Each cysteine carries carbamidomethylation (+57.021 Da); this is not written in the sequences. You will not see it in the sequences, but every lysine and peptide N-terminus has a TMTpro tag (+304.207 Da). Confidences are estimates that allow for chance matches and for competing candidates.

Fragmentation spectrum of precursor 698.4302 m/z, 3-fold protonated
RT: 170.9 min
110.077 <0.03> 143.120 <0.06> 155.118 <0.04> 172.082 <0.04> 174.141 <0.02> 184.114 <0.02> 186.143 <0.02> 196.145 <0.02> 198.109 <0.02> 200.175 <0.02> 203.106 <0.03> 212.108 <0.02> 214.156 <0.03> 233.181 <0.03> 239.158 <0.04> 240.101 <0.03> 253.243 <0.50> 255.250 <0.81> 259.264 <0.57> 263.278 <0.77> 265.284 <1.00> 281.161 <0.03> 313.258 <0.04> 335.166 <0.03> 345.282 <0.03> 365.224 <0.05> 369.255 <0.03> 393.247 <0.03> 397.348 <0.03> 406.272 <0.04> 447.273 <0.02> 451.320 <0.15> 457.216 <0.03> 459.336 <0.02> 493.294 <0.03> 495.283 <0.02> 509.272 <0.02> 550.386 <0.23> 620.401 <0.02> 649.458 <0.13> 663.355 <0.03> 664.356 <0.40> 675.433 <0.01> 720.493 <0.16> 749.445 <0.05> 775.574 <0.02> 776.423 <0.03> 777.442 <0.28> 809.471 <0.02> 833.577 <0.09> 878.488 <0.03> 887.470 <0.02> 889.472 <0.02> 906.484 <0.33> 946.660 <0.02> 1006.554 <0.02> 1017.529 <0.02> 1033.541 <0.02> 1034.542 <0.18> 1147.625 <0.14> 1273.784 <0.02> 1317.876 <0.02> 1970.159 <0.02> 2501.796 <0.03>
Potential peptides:
1. TSGNLEQLLLAVVK [99%]
Molecular formula: C82[13C]14H167N19[15N]4O27 | Error: -3.1 ppm | Share of listed intensity explained: 32% | Bond coverage: 11 of 13 | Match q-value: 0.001 | Observed mass: 2092.269 Da | Termini: one end was not made by the enzyme | Stretches of unproven order: T1-S2, G3-N4
Interpreted peaks: 451.320: y_1+ | 493.294: b_2+ | 550.386: y_2+ | 649.458: y_3+ | 664.356: b_4+ | 720.493: y_4+ | 749.445: a_5+ | 777.442: b_5+ | 833.577: y_5+ | 878.488: a_6+ | 906.484: b_6+ | 946.660: y_6+ | 1006.554: a_7+ | 1034.542: b_7+ | 1147.625: b_8+

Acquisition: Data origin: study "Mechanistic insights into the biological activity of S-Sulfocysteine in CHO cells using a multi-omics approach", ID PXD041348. Derived from Cricetulus griseus. Conditions of this sample: run type: fraction series; strain: CHO-K1 GS; material: cells; extract: tryptic peptides, high pH reversed-phase fraction; fraction: fraction 4. Digestion: trypsin. Instrument: timsTOF Pro.